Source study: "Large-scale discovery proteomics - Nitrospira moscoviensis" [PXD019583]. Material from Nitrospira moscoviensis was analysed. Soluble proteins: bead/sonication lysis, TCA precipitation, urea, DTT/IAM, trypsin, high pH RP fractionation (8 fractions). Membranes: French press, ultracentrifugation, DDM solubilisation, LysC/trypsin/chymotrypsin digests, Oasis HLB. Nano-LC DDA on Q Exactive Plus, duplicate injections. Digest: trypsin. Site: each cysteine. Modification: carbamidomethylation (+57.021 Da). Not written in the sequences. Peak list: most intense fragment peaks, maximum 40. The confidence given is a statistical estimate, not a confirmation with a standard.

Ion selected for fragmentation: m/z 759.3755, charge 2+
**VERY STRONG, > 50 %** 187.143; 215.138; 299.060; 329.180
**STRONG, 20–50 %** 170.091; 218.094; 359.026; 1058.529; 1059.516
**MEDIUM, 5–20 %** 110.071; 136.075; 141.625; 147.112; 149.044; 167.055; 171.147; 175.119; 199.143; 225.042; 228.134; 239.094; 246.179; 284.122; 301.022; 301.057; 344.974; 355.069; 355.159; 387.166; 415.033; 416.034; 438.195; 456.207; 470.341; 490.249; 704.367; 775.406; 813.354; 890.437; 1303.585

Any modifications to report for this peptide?
No, there is none to report.

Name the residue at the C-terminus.
K (lysine).

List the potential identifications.
TINMPADATLEDVK, 0.99

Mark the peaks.
187.143,a2
329.180,b3
215.138,b2
1058.529,y10
284.122,int(PAD)
147.112,y1
775.406,y7
246.179,y2
890.437,y8
228.134,int(IN)
355.159,int(PADA)
490.249,y4
456.207,int(PADAT)

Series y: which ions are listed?
y1, y2, y4, y7, y8 and y10.

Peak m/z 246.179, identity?
The ion observed at m/z 246.179 is y2. It represents the last 2 residues (VK), charge 1+.